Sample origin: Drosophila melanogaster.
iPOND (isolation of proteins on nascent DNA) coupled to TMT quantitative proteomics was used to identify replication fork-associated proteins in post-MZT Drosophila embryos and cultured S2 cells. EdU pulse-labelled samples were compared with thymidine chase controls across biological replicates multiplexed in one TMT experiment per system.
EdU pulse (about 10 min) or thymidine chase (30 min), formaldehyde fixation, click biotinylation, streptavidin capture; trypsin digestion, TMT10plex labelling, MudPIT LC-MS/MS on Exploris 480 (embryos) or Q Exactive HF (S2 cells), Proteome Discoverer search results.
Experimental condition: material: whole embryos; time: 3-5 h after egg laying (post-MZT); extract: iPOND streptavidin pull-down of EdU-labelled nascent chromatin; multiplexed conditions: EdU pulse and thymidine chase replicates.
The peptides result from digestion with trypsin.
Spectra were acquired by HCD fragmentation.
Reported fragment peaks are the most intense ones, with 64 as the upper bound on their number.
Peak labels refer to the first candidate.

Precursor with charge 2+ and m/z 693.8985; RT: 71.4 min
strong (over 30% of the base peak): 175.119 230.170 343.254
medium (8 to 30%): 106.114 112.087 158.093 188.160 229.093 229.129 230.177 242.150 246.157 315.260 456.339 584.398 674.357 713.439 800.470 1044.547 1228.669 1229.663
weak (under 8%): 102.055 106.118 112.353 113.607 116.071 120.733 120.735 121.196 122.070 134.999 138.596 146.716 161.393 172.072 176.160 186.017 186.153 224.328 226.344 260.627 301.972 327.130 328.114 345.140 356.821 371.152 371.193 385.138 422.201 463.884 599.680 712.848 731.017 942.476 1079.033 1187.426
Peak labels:
175.119  y1
246.157  y2
674.357  y7
1044.547  y10
343.254  b1
456.339  b2
584.398  b3
713.439  b4
800.470  b5
158.093  y1-NH3
229.129  y2-NH3
315.260  a1
229.093  internal GGN
327.130  internal QES-H2O
345.140  internal QES
371.193  internal LQE
102.055  Imm-E
112.087  Imm-R-NH3
230.170  intact tag
Sequence: [TMT6plex]-ILQESLGGNAR
P(correct): 99%
Lower-ranked matches: none
PTMs: a TMT 6/10/11-plex tag on the N-terminus | Elemental formula: C56[13C]4H104N17[15N]O19 | Theoretical neutral mass: 1385.7830 Da | Precursor error: -0.4 ppm | Explained intensity: 57% | Cleavages seen: 7 of 10 | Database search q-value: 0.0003 | Neutral mass: 1385.782 Da | Stretches of unproven order: L6-N9